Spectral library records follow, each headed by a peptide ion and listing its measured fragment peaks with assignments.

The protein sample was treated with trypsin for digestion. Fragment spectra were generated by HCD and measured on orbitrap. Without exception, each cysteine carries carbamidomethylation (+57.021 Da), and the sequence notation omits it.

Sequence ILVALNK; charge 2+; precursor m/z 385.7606
BEGIN PEAKS
{129.102, 22%} <y1-18>
{132.816, 14%}
{146.522, 12%}
{199.180, 91%} <a2>
{225.044, 19%}
{226.462, 37%}
{227.175, 37%} <b2>
{239.093, 13%}
{261.156, 52%} <y2>
{374.241, 30%} <y3>
{416.396, 13%}
{423.272, 13%}
{445.276, 42%} <y4>
{544.343, 100%} <y5>
{657.426, 37%} <y6>
{658.439, 15%}
END PEAKS
Match probability: 0.99

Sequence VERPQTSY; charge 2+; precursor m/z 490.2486
BEGIN PEAKS
{122.743, 5%}
{129.102, 30%}
{130.086, 9%}
{136.076, 26%} <Imm-Y>
{141.102, 27%}
{143.083, 5%}
{147.113, 10%}
{150.864, 5%}
{165.055, 16%}
{169.097, 18%}
{169.133, 46%}
{182.081, 51%} <y1>
{184.109, 5%}
{185.165, 19%}
{187.108, 20%}
{197.129, 21%}
{201.123, 18%} <a2>
{209.093, 7%}
{226.119, 16%}
{226.464, 20%}
{229.119, 12%} <b2>
{251.104, 5%} <y2-18>
{269.113, 27%} <y2>
{305.670, 7%} <b5^2+>
{347.186, 8%} <b6-18^2+>
{358.805, 18%}
{373.803, 38%}
{376.814, 6%}
{385.219, 18%} <b3>
{390.706, 6%} <b7-18^2+>
{391.200, 5%} <b7-17^2+>
{391.813, 100%}
{401.984, 17%}
{419.996, 14%}
{443.195, 11%}
{466.553, 13%}
{472.186, 7%}
{535.217, 5%}
{544.224, 10%}
{545.221, 6%}
{582.340, 5%} <a5>
{591.770, 5%}
{594.301, 6%}
{600.765, 25%}
{610.331, 23%} <b5>
{650.306, 9%}
{650.800, 6%}
{667.356, 6%}
{683.382, 17%} <a6>
{693.364, 14%} <b6-18>
{705.356, 5%}
{711.374, 18%} <b6>
{751.378, 11%} <y6>
{770.410, 16%}
{780.402, 11%} <b7-18>
{798.408, 18%} <b7>
{874.136, 5%}
{880.418, 14%} <y7>
END PEAKS
Match probability: 0.99